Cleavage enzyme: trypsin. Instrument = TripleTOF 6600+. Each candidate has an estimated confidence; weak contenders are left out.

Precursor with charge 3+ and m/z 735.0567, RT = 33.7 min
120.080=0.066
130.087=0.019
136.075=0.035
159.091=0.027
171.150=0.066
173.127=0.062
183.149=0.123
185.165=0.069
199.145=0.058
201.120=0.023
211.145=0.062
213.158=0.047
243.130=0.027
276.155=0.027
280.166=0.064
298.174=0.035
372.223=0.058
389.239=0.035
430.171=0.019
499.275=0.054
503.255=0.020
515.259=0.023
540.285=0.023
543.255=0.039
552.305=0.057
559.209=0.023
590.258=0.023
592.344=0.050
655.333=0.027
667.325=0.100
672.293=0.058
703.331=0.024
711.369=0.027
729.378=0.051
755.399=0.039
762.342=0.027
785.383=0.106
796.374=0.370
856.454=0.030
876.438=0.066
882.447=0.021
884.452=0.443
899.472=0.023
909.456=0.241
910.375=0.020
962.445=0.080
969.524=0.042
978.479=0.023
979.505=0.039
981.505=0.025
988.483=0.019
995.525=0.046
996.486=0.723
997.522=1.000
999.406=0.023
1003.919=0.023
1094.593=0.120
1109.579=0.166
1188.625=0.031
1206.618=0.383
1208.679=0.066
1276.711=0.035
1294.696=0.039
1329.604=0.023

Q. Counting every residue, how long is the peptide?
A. A total of 18 residues.

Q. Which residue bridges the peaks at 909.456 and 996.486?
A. Observed difference: 87.030. Matching residue: serine (S). Residue mass: 87.032.

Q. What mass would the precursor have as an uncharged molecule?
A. The calculation (m/z − 1.00728) × 3 returns 2202.148 Da.

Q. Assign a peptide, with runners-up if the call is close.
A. LVIEHYELPISLEDYIEK [0.99]

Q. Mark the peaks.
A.
- 276.155: y(2)
- 389.239: y(3)
- 552.305: y(4)
- 667.325: y(5)
- 796.374: y(6)
- 909.456: y(7)
- 996.486: y(8)
- 1109.579: y(9)
- 1206.618: y(10)
- 213.158: b(2)
- 592.344: b(5)
- 755.399: b(6)
- 884.452: b(7)
- 997.522: b(8)
- 499.275: b(8)^2
- 1094.593: b(9)
- 1294.696: b(11)
- 130.087: y(1)-17
- 978.479: y(8)-18
- 1188.625: y(10)-18
- 979.505: b(8)-18
- 1276.711: b(11)-18
- 185.165: a(2)
- 856.454: a(7)
- 729.378: precursor-17^3
- 183.149: int. LP-28
- 211.145: int. LP
- 280.166: int. PIS-18
- 298.174: int. PIS
- 430.171: int. EHY
- 543.255: int. IEHY
- 136.075: imm(Y)

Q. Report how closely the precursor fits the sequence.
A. m/z (calc) = 735.0559; error = +1.0 ppm.